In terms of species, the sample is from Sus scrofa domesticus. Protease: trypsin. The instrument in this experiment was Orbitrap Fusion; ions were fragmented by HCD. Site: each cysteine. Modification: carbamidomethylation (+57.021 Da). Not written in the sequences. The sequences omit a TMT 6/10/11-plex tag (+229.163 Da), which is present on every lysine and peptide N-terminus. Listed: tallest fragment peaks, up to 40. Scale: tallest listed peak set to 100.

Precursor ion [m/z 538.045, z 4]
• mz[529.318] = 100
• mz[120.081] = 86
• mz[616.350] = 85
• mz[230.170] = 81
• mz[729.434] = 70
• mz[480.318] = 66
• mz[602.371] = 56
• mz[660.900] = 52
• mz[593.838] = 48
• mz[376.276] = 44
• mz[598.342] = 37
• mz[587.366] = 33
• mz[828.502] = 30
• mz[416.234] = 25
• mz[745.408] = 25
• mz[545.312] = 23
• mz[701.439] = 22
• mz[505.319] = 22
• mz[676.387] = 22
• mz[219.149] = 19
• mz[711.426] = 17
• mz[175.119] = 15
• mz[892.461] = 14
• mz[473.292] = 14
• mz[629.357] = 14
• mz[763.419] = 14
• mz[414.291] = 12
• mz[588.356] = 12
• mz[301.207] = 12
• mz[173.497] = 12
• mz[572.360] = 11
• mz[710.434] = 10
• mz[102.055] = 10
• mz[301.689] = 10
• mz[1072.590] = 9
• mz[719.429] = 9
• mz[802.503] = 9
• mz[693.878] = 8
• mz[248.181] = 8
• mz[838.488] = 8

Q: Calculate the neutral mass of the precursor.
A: Subtract 1.00728 from the m/z and multiply the result by 4: 2148.151 Da.

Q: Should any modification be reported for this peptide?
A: The answer is no.

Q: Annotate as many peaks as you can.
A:
175.12 y1 +R
545.31 y9^2
593.84 y10^2 +P
629.36 y11^2 +A
693.88 y12^2 +E
301.21 b1 +A
414.29 b2 +L
529.32 b3 +D
676.39 b4 +F
763.42 b5 +S
892.46 b6 +E
838.49 y7-17
1072.59 y9-17
745.41 b5-18
102.06 immonium E
120.08 immonium F
230.17 tag ion

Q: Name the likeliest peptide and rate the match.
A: ALDFSEAPSFTRPLVNR 0.99
Apparently also in the isolation window: GELSLVFVDKPEK, charge 4, m/z 537.83; its peaks: y1 376.28, b2 416.23, y2 505.32, y3 602.37, b4 616.35, b5 729.43, b6 828.50